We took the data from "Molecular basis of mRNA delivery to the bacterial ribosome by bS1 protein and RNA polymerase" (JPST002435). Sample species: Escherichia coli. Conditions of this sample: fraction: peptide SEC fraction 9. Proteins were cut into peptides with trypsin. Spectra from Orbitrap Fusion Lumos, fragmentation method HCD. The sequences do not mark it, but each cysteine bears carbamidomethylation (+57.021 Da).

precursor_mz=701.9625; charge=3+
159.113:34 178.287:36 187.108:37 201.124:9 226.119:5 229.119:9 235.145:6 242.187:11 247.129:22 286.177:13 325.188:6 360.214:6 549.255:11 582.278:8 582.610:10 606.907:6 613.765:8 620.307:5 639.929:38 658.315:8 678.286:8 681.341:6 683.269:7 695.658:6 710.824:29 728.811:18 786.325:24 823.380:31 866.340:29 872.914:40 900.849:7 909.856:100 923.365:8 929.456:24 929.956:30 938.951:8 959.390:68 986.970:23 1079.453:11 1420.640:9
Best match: unknown